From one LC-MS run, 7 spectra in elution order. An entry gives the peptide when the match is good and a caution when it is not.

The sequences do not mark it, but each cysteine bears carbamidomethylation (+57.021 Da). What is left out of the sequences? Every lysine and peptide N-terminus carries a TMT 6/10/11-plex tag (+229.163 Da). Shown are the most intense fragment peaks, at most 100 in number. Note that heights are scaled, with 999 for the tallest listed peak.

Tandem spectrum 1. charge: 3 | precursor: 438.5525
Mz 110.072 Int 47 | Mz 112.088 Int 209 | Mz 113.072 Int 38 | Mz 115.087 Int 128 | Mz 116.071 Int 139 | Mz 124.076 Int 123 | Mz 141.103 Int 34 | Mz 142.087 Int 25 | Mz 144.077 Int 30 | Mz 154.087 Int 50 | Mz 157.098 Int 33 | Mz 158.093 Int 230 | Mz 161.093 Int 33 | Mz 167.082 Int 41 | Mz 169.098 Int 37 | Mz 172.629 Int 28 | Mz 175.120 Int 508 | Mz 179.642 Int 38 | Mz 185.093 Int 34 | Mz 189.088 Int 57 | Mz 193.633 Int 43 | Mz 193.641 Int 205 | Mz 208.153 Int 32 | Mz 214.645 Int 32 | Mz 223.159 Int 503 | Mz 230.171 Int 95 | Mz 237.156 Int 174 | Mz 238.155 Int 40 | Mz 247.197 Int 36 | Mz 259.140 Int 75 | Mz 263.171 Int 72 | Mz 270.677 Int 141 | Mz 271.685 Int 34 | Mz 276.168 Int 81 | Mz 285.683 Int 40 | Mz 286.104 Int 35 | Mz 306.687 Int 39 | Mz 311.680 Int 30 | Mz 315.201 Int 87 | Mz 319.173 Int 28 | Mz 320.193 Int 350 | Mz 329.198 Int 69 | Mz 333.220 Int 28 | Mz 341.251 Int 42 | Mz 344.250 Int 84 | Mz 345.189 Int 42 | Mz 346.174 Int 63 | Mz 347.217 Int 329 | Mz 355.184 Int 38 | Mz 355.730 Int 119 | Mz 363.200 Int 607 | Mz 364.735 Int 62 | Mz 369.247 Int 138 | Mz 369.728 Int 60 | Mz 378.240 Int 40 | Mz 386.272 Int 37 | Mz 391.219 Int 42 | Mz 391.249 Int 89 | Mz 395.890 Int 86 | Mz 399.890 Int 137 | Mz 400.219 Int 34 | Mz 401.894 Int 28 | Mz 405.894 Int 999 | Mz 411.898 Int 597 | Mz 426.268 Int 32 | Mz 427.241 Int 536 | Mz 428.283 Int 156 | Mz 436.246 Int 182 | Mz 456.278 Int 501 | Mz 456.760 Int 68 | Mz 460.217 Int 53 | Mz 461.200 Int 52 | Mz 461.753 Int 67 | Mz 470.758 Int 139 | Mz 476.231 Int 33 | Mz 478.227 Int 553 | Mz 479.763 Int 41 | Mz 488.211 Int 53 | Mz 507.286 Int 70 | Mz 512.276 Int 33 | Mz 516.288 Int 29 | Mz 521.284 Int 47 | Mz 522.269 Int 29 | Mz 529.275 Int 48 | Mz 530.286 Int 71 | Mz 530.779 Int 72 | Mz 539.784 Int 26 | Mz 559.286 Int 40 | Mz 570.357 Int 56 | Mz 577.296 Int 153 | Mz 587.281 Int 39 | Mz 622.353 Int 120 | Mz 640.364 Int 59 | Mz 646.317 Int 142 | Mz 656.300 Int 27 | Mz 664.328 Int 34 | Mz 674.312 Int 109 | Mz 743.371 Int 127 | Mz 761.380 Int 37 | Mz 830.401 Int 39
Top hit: RSPS[Phospho]VDSTR (99%)
Monoisotopic mass: 1312.6339 Da
Explained intensity: 55%
Cleavages seen: 8 of 8
Marked peaks: 175.120 y1 | 276.168 y2 | 363.200 y3 | 478.227 y4 | 577.296 y5 | 386.272 b1 | 193.641 b1²⁺ | 237.156 b2²⁺ | 570.357 b3 | 285.683 b3²⁺ | 476.231 b6²⁺ | 158.093 y1-NH3 | 259.140 y2-NH3 | 345.189 y3-H2O | 346.174 y3-NH3 | 460.217 y4-H2O | 461.200 y4-NH3 | 559.286 y5-H2O | 646.317 y6-H3PO4 | 743.371 y7-H3PO4 | 830.401 y8-H3PO4 | 456.278 b2-NH3 | 320.193 b4-H3PO4²⁺ | 369.728 b5-H3PO4²⁺ | 427.241 b6-H3PO4²⁺ | 470.758 b7-H3PO4²⁺ | 521.284 b8-H3PO4²⁺ | 405.894 p-H3PO4³⁺ | 157.098 int SP-CO | 161.093 int ST-CO | 167.082 int SP-H2O | 185.093 int SP | 189.088 int ST | 112.088 R-NH3 immonium | 230.171 whole tag

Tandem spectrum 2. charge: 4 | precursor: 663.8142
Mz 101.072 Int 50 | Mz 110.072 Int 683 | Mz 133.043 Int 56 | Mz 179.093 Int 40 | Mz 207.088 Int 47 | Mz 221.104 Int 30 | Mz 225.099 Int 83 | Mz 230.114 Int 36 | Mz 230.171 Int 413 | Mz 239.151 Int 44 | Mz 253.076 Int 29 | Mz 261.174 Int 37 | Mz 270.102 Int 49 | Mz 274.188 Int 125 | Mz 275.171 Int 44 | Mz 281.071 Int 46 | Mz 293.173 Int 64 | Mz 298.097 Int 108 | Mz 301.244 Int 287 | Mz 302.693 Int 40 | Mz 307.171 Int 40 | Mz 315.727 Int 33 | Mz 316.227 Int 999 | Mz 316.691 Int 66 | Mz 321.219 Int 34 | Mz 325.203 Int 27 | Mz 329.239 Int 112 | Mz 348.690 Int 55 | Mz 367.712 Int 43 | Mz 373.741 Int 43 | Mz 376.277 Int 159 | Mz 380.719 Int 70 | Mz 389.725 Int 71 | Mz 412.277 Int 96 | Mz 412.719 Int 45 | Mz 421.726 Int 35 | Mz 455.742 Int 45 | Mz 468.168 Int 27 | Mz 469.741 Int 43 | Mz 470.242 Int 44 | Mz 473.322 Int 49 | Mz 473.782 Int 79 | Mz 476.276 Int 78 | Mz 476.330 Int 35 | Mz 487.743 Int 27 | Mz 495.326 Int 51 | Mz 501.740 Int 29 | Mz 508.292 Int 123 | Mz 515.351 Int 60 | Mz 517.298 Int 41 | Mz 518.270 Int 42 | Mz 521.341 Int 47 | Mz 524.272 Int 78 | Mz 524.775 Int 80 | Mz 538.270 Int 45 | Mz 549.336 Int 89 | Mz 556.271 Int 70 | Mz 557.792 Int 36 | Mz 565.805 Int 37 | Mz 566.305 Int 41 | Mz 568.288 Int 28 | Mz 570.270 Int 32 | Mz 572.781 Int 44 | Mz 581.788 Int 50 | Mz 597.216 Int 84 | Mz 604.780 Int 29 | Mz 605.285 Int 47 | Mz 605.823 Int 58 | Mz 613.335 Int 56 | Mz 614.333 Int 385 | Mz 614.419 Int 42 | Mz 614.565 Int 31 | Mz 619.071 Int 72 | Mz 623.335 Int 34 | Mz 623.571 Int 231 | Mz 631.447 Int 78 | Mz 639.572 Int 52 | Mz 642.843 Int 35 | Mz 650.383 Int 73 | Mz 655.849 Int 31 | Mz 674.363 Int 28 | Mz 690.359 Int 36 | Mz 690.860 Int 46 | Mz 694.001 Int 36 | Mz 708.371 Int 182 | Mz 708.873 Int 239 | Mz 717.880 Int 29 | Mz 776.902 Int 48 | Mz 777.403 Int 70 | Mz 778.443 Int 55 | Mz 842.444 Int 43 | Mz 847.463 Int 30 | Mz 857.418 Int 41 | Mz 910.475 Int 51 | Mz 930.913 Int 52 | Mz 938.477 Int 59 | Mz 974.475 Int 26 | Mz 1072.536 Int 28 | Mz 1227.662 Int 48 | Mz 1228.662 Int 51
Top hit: VM[Oxidation]HTQCHSTPDS[Phospho]AEDVRK (90%)
Monoisotopic mass: 2651.2239 Da
Explained intensity: 66%
Cleavages seen: 10 of 17
Marked peaks: 376.277 y1 | 631.447 y3 | 316.227 y3²⁺ | 373.741 y4²⁺ | 473.782 y6²⁺ | 329.239 b1 | 476.276 b2 | 613.335 b3 | 307.171 b3²⁺ | 842.444 b5 | 421.726 b5²⁺ | 501.740 b6²⁺ | 570.270 b7²⁺ | 515.351 y2-NH3 | 614.419 y3-NH3 | 508.292 y7-H3PO4²⁺ | 565.805 y8-H3PO4²⁺ | 1227.662 y9-H3PO4 | 614.333 y9-H3PO4²⁺ | 708.371 y11-H3PO4²⁺ | 776.902 y12-H3PO4²⁺ | 412.277 b2-CH4SO | 549.336 b3-CH4SO | 650.383 b4-CH4SO | 348.690 b4-H2O²⁺ | 778.443 b5-CH4SO | 412.719 b5-H2O²⁺ | 938.477 b6-CH4SO | 604.780 b8-H2O²⁺ | 301.244 a1 | 207.088 int HS-H2O | 225.099 int HS | 230.114 int TQ | 270.102 int CH-CO | 298.097 int CH | 101.072 Q immonium | 110.072 H immonium | 133.043 C(cam) immonium | 230.171 whole tag | 566.305 y8-H3PO4²⁺ iso1 | 708.873 y11-H3PO4²⁺ iso1 | 777.403 y12-H3PO4²⁺ iso1 | 1228.662 y9-H3PO4 iso1

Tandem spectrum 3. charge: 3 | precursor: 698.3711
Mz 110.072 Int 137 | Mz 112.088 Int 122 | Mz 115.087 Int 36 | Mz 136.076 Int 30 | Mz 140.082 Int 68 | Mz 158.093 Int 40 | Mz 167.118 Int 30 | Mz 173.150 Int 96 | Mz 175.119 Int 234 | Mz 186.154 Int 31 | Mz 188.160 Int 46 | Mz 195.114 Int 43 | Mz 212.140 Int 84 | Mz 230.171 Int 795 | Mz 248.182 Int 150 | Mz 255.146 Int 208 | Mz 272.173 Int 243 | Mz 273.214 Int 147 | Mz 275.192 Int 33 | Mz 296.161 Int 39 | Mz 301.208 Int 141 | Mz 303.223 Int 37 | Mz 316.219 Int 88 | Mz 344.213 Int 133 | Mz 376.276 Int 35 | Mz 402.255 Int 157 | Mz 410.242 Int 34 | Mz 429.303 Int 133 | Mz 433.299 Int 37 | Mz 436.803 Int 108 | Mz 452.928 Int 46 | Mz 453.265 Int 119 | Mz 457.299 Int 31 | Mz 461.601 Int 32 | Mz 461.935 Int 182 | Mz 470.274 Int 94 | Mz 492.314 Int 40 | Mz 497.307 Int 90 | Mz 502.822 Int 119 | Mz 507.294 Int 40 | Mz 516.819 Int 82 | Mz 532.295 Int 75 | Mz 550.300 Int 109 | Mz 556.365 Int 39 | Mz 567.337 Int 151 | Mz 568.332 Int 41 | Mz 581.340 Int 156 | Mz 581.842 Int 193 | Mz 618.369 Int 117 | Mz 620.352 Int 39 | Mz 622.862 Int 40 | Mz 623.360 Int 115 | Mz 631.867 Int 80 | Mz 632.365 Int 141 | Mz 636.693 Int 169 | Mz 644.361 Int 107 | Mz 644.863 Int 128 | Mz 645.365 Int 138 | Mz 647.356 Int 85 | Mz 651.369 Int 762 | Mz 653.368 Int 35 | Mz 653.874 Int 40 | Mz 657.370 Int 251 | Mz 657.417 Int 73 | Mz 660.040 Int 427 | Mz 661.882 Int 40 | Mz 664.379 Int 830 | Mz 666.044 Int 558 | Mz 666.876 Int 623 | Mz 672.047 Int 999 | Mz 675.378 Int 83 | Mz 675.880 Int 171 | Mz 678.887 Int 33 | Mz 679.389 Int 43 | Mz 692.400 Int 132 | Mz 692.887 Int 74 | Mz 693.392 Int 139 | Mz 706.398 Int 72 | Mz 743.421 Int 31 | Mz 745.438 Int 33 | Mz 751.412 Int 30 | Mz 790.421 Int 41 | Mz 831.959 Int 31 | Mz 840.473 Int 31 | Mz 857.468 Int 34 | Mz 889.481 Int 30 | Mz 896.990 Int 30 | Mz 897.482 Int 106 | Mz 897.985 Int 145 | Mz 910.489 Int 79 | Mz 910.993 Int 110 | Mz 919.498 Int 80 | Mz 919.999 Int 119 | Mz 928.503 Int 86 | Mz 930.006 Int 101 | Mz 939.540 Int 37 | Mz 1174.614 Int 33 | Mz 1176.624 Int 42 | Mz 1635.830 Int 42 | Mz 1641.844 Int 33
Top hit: ATIKCET[Phospho]SPPPTPR (70%); else ATIKCETS[Phospho]PPPTPR (25%)
The site of the modification is ambiguous.
Marked peaks (first sequence): 175.119 y1 | 272.173 y2 | 470.274 y4 | 664.379 y6 | 751.412 y7 | 301.208 b1 | 402.255 b2 | 436.803 b4²⁺ | 516.819 b5²⁺ | 581.340 b6²⁺ | 158.093 y1-NH3 | 255.146 y2-NH3 | 550.300 y5-NH3 | 647.356 y6-NH3 | 622.862 b7-H3PO4²⁺ | 273.214 a1 | 296.161 int PPT | 112.088 R-NH3 immonium | 230.171 whole tag | 581.842 b6²⁺ iso1

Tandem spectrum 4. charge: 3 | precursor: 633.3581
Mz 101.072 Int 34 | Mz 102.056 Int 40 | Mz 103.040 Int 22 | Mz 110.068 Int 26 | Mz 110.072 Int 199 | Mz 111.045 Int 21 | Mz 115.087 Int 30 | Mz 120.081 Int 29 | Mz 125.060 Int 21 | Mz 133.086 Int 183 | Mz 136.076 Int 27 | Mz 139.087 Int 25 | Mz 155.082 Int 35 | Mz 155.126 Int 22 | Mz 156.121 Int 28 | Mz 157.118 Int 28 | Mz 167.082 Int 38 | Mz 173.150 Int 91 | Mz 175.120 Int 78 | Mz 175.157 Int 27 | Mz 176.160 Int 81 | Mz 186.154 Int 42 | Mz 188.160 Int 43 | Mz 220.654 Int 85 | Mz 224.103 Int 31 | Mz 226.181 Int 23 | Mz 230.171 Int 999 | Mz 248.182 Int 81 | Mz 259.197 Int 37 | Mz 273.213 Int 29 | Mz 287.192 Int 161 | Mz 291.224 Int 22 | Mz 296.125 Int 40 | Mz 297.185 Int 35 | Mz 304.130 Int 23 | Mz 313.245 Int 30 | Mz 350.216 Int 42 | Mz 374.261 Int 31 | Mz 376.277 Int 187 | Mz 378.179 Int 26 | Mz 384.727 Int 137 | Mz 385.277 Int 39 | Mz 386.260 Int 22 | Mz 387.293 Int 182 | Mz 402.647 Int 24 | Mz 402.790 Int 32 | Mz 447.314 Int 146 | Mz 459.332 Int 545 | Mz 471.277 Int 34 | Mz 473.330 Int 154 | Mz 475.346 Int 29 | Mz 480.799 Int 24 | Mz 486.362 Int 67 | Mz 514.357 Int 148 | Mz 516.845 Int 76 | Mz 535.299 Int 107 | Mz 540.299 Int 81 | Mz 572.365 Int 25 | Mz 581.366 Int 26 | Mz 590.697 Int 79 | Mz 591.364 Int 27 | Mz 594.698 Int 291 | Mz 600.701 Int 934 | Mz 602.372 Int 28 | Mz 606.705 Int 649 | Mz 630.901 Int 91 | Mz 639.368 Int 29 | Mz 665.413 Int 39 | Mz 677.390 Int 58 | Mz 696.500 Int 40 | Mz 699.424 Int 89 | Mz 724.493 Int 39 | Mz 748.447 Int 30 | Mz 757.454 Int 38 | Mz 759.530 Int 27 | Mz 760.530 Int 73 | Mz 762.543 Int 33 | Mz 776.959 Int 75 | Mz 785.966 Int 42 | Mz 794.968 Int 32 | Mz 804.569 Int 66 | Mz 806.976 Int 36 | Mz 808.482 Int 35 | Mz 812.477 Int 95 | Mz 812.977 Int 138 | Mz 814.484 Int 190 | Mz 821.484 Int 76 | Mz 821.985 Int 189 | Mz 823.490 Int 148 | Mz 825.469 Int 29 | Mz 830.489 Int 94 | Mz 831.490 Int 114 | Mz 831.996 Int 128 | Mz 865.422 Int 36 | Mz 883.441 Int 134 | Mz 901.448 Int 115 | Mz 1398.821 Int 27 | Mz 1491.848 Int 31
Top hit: GPSS[Phospho]VEDIKAK (99%)
Monoisotopic mass: 1897.0530 Da
Explained intensity: 40%
Cleavages seen: 9 of 10
Marked peaks: 376.277 y1 | 447.314 y2 | 804.569 y3 | 402.790 y3²⁺ | 459.332 y4²⁺ | 516.845 y5²⁺ | 581.366 y6²⁺ | 630.901 y7²⁺ | 287.192 b1 | 471.277 b3 | 572.365 y6-H2O²⁺ | 665.413 y8-H3PO4²⁺ | 757.454 y10-H3PO4²⁺ | 540.299 b4-H3PO4 | 639.368 b5-H3PO4 | 883.441 b7-H3PO4 | 677.390 b9-H3PO4²⁺ | 259.197 a1 | 600.701 p-H3PO4³⁺ | 102.056 E immonium | 230.171 whole tag

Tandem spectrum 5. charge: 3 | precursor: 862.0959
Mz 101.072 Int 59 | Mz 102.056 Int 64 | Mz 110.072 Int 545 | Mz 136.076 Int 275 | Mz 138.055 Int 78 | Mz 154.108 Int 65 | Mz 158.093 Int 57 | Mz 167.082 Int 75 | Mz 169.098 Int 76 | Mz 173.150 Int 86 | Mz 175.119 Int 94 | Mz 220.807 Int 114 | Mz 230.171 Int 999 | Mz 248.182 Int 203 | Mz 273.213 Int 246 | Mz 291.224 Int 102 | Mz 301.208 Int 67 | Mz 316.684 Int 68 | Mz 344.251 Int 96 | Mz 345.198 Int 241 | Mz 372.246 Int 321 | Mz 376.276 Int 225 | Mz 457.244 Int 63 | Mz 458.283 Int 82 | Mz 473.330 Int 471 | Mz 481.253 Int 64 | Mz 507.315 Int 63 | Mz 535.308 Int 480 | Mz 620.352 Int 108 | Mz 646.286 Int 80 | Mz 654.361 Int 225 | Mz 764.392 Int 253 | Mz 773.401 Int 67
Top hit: AAYPPSYSNPPVYHGNS[Phospho]PK (65%); else AAYPPSYSNPPVY[Phospho]HGNSPK (15%); else AAYPPS[Phospho]YSNPPVYHGNSPK (5%)
The site of the modification is ambiguous.
Marked peaks (first sequence): 376.276 y1 | 473.330 y2 | 301.208 b1 | 372.246 b2 | 535.308 b3 | 273.213 a1 | 344.251 a2 | 507.315 a3 | 457.244 int PPVY | 646.286 int PPSYSN | 110.072 H immonium | 136.076 Y immonium | 230.171 whole tag

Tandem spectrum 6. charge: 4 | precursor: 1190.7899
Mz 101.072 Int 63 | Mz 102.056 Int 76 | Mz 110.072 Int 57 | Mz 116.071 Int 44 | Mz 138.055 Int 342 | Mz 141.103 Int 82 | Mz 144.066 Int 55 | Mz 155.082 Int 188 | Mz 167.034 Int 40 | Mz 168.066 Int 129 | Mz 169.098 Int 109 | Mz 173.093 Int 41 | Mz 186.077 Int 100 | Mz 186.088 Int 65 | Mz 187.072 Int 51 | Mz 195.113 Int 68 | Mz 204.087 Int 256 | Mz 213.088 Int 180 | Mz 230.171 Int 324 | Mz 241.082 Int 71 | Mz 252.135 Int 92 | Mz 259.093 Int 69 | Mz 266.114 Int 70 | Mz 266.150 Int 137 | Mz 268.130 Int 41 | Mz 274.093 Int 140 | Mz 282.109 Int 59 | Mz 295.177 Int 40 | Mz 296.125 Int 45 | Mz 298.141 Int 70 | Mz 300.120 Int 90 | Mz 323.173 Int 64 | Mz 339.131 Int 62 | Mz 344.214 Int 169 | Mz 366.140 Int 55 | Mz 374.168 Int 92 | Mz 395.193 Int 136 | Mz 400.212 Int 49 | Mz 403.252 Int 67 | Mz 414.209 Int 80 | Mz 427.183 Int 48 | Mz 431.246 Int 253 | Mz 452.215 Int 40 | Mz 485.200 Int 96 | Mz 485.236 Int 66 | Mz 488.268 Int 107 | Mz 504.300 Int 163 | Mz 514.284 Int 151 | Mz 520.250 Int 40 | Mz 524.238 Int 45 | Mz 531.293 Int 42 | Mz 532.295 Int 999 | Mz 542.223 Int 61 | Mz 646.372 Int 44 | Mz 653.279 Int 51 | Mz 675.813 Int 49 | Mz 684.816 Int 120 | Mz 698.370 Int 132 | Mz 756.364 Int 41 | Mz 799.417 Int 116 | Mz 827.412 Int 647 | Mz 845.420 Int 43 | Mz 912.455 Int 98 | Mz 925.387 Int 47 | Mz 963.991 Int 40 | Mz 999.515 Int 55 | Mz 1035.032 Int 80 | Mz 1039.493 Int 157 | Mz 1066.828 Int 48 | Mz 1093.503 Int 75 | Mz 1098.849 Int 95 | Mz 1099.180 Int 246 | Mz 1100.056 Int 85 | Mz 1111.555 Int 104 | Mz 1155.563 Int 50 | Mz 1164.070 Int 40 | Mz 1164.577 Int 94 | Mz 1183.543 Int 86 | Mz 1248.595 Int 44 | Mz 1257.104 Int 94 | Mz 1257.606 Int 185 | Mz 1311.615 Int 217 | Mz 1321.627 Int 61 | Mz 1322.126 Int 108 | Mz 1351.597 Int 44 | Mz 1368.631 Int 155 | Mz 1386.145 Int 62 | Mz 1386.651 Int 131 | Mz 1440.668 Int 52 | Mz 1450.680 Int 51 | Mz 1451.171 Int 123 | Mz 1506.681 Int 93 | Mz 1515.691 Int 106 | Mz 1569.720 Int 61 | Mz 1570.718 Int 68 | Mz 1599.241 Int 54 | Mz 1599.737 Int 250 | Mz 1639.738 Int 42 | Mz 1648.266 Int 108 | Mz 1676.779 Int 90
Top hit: NSTPS[Phospho]EPDSGQGPPAEEEEGEEEAAKEEAEAQGVRDHESL (95%)
Monoisotopic mass: 4759.0936 Da
Explained intensity: 69%
Cleavages seen: 20 of 39
Marked peaks: 485.236 y4 | 756.364 y6 | 912.455 y8 | 1111.555 y10 | 1440.668 y13 | 1569.720 y14 | 963.991 y15²⁺ | 999.515 y16²⁺ | 1035.032 y17²⁺ | 1164.070 y19²⁺ | 1257.104 y21²⁺ | 1321.627 y22²⁺ | 1386.145 y23²⁺ | 1450.680 y24²⁺ | 1599.241 y27²⁺ | 1098.849 y28³⁺ | 344.214 b1 | 431.246 b2 | 532.295 b3 | 925.387 b6 | 1155.563 y19-NH3²⁺ | 1248.595 y21-NH3²⁺ | 1506.681 y25-NH3²⁺ | 514.284 b3-H2O | 698.370 b5-H3PO4 | 827.412 b6-H3PO4 | 1039.493 b8-H3PO4 | 1183.543 b10-H3PO4 | 1368.631 b12-H3PO4 | 403.252 a2 | 504.300 a3 | 141.103 int PA-CO | 155.082 int GP | 169.098 int PA | 186.088 int GQ | 187.072 int EG | 195.113 int PP | 213.088 int PD | 241.082 int EE-H2O | 252.135 int GPP | 259.093 int EE | 266.150 int PPA | 282.109 int PDS-H2O | 298.141 int PAE | 300.120 int PDS | 323.173 int GPPA | 395.193 int PPAE | 427.183 int PAEE | 485.200 int PDSGQ | 524.238 int PPAEE | 542.223 int PDSGQG | 653.279 int PPAEEE | 101.072 Q immonium | 102.056 E immonium | 110.072 H immonium | 230.171 whole tag | 1099.180 y28³⁺ iso1 | 1164.577 y19²⁺ iso1 | 1257.606 y21²⁺ iso1 | 1322.126 y22²⁺ iso1 | 1386.651 y23²⁺ iso1 | 1451.171 y24²⁺ iso1 | 1570.718 y14 iso1

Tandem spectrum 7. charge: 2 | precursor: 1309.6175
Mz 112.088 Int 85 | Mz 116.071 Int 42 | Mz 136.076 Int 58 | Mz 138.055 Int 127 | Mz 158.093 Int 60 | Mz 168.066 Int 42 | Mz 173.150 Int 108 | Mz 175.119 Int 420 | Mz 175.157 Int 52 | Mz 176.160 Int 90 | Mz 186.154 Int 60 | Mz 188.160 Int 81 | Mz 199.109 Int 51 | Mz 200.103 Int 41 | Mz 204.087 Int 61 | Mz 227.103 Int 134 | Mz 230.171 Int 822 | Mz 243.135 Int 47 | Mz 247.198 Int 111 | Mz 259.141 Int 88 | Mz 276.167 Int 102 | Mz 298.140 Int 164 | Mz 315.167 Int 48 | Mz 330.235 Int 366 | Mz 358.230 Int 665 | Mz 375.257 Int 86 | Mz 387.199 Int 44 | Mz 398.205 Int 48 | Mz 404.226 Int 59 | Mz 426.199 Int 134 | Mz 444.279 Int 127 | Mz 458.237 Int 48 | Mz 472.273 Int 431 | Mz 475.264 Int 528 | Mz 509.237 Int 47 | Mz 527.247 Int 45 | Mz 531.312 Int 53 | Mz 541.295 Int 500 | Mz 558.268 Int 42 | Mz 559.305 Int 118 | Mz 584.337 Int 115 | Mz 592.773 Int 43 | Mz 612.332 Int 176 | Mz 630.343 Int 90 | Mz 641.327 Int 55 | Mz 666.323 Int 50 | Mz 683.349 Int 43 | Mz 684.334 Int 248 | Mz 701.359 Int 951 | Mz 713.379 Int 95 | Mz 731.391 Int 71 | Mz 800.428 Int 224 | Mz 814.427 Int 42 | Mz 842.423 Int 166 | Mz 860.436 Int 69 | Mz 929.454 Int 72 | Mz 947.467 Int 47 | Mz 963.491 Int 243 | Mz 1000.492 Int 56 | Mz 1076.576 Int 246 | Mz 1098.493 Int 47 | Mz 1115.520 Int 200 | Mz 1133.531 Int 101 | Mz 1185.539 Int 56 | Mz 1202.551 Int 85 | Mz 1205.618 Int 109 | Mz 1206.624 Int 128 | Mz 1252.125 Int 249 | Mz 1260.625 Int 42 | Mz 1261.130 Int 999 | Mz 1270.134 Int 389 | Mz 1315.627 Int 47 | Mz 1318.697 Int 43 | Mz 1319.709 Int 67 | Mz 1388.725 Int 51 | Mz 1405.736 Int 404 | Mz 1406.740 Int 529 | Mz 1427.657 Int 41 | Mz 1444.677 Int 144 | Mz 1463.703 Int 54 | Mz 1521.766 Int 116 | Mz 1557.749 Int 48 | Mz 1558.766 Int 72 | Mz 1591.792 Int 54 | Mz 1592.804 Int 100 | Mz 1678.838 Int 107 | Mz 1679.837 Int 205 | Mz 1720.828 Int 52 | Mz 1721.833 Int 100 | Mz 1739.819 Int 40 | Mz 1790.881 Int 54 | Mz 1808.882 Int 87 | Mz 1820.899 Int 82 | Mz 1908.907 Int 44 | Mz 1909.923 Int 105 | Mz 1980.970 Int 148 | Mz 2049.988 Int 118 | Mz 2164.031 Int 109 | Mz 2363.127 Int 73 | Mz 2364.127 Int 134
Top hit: QNSATES[Phospho]ADSIEIYVPEAQTR (90%)
Monoisotopic mass: 2617.2112 Da
Explained intensity: 67%
Cleavages seen: 18 of 20
Marked peaks: 175.119 y1 | 276.167 y2 | 404.226 y3 | 475.264 y4 | 701.359 y6 | 800.428 y7 | 963.491 y8 | 1076.576 y9 | 1205.618 y10 | 1318.697 y11 | 1405.736 y12 | 1591.792 y14 | 358.230 b1 | 472.273 b2 | 559.305 b3 | 630.343 b4 | 731.391 b5 | 860.436 b6 | 158.093 y1-NH3 | 259.141 y2-NH3 | 387.199 y3-NH3 | 458.237 y4-NH3 | 683.349 y6-H2O | 684.334 y6-NH3 | 541.295 b3-H2O | 612.332 b4-H2O | 713.379 b5-H2O | 842.423 b6-H2O | 929.454 b7-H3PO4 | 1000.492 b8-H3PO4 | 1115.520 b9-H3PO4 | 1202.551 b10-H3PO4 | 1315.627 b11-H3PO4 | 1444.677 b12-H3PO4 | 1720.828 b14-H3PO4 | 330.235 a1 | 444.279 a2 | 531.312 a3 | 1260.625 p-H3PO4²⁺ | 199.109 int PE-CO | 200.103 int AQ | 227.103 int PE | 243.135 int IE | 298.140 int PEA | 426.199 int PEAQ | 527.247 int PEAQT | 112.088 R-NH3 immonium | 136.076 Y immonium | 230.171 whole tag | 1206.624 y10 iso1 | 1319.709 y11 iso1 | 1406.740 y12 iso1 | 1592.804 y14 iso1 | 1721.833 b14-H3PO4 iso1

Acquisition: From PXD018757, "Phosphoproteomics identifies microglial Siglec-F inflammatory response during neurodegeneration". Organism of origin: Mus musculus. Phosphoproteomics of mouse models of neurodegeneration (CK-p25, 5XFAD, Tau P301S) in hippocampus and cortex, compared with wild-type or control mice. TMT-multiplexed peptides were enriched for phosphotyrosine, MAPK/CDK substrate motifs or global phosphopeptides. Sample conditions: method: TMT labelled, phosphopeptide enrichment, LC-MS/MS. The peptides result from digestion with trypsin. Fragmentation by HCD.